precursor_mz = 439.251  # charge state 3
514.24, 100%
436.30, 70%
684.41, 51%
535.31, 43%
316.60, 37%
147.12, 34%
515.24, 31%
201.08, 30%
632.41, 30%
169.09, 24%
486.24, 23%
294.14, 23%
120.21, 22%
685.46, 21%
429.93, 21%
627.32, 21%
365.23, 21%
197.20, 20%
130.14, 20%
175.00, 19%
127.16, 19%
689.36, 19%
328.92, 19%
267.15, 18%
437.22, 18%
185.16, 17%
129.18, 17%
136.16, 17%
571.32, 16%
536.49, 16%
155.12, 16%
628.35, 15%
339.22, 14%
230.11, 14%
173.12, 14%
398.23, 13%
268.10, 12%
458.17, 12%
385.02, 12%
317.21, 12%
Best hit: VREEIGPVAAFK [99%]
PTMs: none
Molecular formula: C60H98N16O17
Monoisotopic mass: 1314.7296 Da
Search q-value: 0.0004
Measured neutral mass: 1314.731 Da
Ions assigned:
514.24, 100% b4
436.30, 70% y4
684.41, 51% b6
535.31, 43% y5
316.60, 37% y6++
147.12, 34% y1
515.24, 31% b4 13C
201.08, 30% ?
632.41, 30% y6
169.09, 24% ?
486.24, 23% a4
294.14, 23% y2
120.21, 22% imm(F)
685.46, 21% b6 13C
429.93, 21% ?
627.32, 21% b5
365.23, 21% y3
197.20, 20% ?
130.14, 20% ?
175.00, 19% ?
127.16, 19% ?
689.36, 19% y7
328.92, 19% ?
267.15, 18% ?
437.22, 18% y4 13C
185.16, 17% ?
129.18, 17% ?
136.16, 17% ?
571.32, 16% ?
536.49, 16% y5 13C
155.12, 16% ?
628.35, 15% ?
339.22, 14% ?
230.11, 14% ?
173.12, 14% ?
398.23, 13% ?
268.10, 12% ?
458.17, 12% ?
385.02, 12% ?
317.21, 12% ?

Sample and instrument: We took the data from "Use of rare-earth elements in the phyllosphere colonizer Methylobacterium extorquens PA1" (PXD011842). Source organism: Methylorubrum extorquens PA1. Experimental condition: strain: PA1; material: bacterial cells. Protein digestion was performed with trypsin. The peptide ions were fragmented by HCD; the mass spectrometer was Orbitrap Fusion. Fragment m/z values are accurate only to about 0.5.